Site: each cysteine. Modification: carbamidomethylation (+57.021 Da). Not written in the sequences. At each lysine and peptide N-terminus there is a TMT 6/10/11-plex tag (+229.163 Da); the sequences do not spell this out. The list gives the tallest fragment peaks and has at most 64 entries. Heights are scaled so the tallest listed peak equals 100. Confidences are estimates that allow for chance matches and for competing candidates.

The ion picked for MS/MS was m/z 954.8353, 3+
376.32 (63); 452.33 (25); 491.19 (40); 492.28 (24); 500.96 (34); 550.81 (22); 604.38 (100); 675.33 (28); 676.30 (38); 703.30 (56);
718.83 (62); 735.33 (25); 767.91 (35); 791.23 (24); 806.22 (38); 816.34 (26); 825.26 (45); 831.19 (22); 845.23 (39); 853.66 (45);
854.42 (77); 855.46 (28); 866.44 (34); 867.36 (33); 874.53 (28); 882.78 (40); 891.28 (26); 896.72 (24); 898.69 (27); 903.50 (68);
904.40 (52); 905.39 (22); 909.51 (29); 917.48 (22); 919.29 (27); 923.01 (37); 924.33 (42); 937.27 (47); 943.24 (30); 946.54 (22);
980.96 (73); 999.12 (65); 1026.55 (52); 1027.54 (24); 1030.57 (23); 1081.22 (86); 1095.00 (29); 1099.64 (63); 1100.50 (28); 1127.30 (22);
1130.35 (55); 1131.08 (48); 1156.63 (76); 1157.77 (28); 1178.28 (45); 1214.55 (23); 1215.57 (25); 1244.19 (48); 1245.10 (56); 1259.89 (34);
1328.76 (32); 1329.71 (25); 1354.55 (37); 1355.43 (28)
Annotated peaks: {"376.32": "y1 +K", "491.19": "y2 +D", "604.38": "y3 +L", "866.44": "y5 +YV", "1026.55": "y6 +C", "1214.55": "y8 +ST", "1328.76": "y9 +N", "854.42": "y13^2", "882.78": "y14^2 +G", "980.96": "y16^2 +PV", "1259.89": "y20^2", "903.50": "b5", "452.33": "b5^2", "500.96": "b6^2 +P", "1099.64": "b7 +V", "1156.63": "b8 +G", "676.30": "b10^2 +PP", "767.91": "b12^2 +IA", "825.26": "b13^2 +N", "919.29": "b15^2 +ST", "999.12": "b16^2 +C", "1130.35": "b18^2 +YV", "1244.19": "b20^2 +LD", "1027.54": "y6 13C", "1100.50": "b7 13C", "1157.77": "b8 13C", "1329.71": "y9 13C"}
Rank 1: DRECIPVGPPIANSTCYVLDK
Match confidence: 99%
Next best: none
Molecular formula: C119[13C]8H206N30[15N]2O38S2; Theoretical neutral mass: 2861.4821 Da; Error: +0.7 ppm; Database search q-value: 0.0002; Source protein: Linear gramicidin synthase subunit C (PAPYR_2616, A0ABQ8UQN4); Position in protein: 7648-7668; Species: Paratrimastix pyriformis; Order not shown by the fragments: R2-I5, I11-A12, S14-T15, Y17-V18

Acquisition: Species sampled: Paratrimastix pyriformis. Cleaved with trypsin. Instrument used: Orbitrap Fusion. Fragmentation used: CID. The fragment scans are low resolution (about ±0.5 m/z).